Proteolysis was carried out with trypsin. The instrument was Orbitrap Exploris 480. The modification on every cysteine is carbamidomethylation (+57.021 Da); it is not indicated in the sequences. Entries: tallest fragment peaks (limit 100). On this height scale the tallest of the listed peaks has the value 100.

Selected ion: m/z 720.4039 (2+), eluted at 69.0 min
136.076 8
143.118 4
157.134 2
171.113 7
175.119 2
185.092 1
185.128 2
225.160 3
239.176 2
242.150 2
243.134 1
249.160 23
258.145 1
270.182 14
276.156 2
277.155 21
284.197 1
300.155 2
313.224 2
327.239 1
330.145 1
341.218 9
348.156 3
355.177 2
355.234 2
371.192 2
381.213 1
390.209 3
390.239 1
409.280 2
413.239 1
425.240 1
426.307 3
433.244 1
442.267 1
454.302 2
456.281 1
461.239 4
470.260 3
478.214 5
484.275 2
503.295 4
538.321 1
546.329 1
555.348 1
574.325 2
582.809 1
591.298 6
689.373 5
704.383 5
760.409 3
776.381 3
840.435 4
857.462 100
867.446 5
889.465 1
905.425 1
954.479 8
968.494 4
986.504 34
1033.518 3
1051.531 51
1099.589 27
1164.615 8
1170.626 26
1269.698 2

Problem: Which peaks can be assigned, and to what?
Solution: 175.119 (y1 +R) | 390.209 (y3 +TN) | 503.295 (y4 +I) | 689.373 (y5 +W) | 760.409 (y6 +A) | 857.462 (y7 +P) | 986.504 (y8 +E) | 1099.589 (y9 +L) | 1170.626 (y10 +A) | 1269.698 (y11 +V) | 171.113 (b2 +GL) | 270.182 (b3 +V) | 341.218 (b4 +A) | 454.302 (b5 +L) | 840.435 (y7-NH3) | 968.494 (y8-H2O) | 143.118 (a2) | 313.224 (a4) | 426.307 (a5) | 157.134 (AL-CO internal) | 185.128 (AL internal) | 243.134 (LE internal) | 284.197 (LVA internal) | 355.177 (PAW internal) | 413.239 (VALE internal)

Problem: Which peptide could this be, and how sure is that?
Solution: GLVALEPAWITNR - 99%

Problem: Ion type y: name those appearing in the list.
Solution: y1, y3, y4, y5, y6, y7, y8, y9, y10 and y11.